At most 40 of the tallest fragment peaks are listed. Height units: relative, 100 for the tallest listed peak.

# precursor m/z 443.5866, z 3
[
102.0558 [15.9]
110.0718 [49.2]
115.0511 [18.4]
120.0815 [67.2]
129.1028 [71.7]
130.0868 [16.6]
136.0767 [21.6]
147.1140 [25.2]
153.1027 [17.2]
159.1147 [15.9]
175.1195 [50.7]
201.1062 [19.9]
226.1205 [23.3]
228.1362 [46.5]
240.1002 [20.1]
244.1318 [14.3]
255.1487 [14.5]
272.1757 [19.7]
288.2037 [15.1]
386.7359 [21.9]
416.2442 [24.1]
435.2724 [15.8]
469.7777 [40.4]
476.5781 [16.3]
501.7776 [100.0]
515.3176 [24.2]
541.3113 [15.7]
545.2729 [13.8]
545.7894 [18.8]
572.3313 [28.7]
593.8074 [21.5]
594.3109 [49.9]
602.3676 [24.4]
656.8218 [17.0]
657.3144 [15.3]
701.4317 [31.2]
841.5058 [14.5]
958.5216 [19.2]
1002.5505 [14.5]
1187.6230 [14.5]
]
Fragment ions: y1 (147.1140), y5 (602.3676), y6 (701.4317), y9 (1002.5505), y9++ (501.7776), b2 (228.1362), y1-H2O (129.1028), y1-NH3 (130.0868), y9-CH4SO++ (469.7777), imm(E) (102.0558)
Top hit: INVPGM[+15.9949]VGELRK [90%]
PTMs: oxidation on M6
Calculated mass: 1327.7282 Da
Mass error: +7.3 ppm
Measured neutral mass: 1327.738 Da
Order not fixed by the main ion series: I1-N2, P4-M6, G8-R11

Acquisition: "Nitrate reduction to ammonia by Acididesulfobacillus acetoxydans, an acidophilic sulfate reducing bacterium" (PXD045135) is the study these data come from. The origin of the sample is Acididesulfobacillus acetoxydans. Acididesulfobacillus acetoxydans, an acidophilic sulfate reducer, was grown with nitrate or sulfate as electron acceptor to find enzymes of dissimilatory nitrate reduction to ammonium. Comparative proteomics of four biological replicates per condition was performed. The sample: strain: DSM 29876; material: cells; medium: anoxic basal medium with glycerol and yeast extract; time: mid-exponential phase; treatment: nitrate as electron acceptor (20 mM nitrate). The digesting enzyme was trypsin. MS/MS on Orbitrap Exploris 480, fragmentation by HCD.